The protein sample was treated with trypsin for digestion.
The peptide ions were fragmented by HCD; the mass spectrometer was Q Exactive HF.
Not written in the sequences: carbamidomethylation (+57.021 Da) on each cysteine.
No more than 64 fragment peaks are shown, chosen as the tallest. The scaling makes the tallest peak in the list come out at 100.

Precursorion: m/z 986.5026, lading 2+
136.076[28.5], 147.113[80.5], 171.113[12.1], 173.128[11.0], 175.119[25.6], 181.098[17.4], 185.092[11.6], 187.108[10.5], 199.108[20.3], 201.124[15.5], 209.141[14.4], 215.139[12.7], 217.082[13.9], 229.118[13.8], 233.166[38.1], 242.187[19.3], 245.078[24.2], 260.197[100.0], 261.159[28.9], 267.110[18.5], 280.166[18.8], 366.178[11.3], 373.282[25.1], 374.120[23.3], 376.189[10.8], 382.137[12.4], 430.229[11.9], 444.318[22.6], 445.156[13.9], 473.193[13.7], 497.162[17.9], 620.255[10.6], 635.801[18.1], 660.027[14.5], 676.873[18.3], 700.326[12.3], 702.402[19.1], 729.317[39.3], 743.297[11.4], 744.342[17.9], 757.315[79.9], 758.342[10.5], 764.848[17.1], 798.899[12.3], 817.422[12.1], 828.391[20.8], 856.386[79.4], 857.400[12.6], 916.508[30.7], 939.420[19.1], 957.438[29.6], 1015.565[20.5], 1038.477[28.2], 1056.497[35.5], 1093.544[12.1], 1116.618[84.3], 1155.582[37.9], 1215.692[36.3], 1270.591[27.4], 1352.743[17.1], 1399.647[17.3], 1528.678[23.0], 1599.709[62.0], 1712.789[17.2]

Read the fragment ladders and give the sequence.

Precursor record: m/z 986.5026 | charge 2+ | neutral mass 1970.991 Da.

Stepping through the y ions from the C-terminus, beginning from water plus a proton (19.018):
y1 147.113: +128.095 = K
y2 260.197: +113.084 = L/I
y3 373.282: +113.085 = L/I
y4 444.318: +71.036 = A
y6 702.402: +258.084 = maybe E + E
y7 817.422: +115.020 = D
y8 916.508: +99.086 = V
y9 1015.565: +99.057 = V
y10 1116.618: +101.053 = T
y11 1215.692: +99.074 = V
y12 1352.743: +137.051 = H
What remains between the final y ion and the whole peptide (MH+)? 619.25 = a stretch of undetermined residues

Start at 1.007 (a proton) and follow the b series from the N-terminus:
b2 261.159: +260.152 = a gap that fits F + L/I (order open)
b3 376.189: +115.030 = D
b5 620.255: +244.066 = a gap that fits D + E (order open)
b6 757.315: +137.060 = H
b7 856.386: +99.071 = V
b8 957.438: +101.052 = T
b9 1056.497: +99.059 = V
b10 1155.582: +99.085 = V
b11 1270.591: +115.009 = D
b12 1399.647: +129.056 = E
b13 1528.678: +129.031 = E
b14 1599.709: +71.031 = A
b15 1712.789: +113.080 = L/I
From the last b ion to the whole peptide (MH+ - H2O): 241.20 = a gap that fits K + L/I (order open)

What the steps support is <260.152>D<244.066>HVTVVDEEALLK; they leave the rest open. I and L are not distinguished.

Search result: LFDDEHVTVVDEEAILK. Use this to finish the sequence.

The gap of 260.152 is LF, calculated 260.152.
The gap of 244.066 is DE, calculated 244.070.
Whole peptide: calculated 1970.984 Da, measured 1970.991.

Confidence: 0.99
Assignments: {"147.113": "y1", "173.128": "int VT-CO", "201.124": "int VT", "217.082": "int DE-CO", "233.166": "a2", "242.187": "y2-H2O", "245.078": "int DE", "260.197": "y2", "261.159": "b2", "267.110": "int EH", "366.178": "int EHV", "373.282": "y3", "374.120": "int DEE", "376.189": "b3", "382.137": "int DEH", "444.318": "y4", "445.156": "int DEEA", "497.162": "int DDEH", "620.255": "b5", "635.801": "b11²⁺", "676.873": "y12²⁺", "700.326": "b12²⁺", "702.402": "y6", "729.317": "a6", "757.315": "b6", "764.848": "b13²⁺", "798.899": "y14²⁺", "817.422": "y7", "828.391": "a7", "856.386": "b7", "916.508": "y8", "939.420": "b8-H2O", "957.438": "b8", "1015.565": "y9", "1038.477": "b9-H2O", "1056.497": "b9", "1116.618": "y10", "1155.582": "b10", "1215.692": "y11", "1270.591": "b11", "1352.743": "y12", "1399.647": "b12", "1528.678": "b13", "1599.709": "b14", "1712.789": "b15"}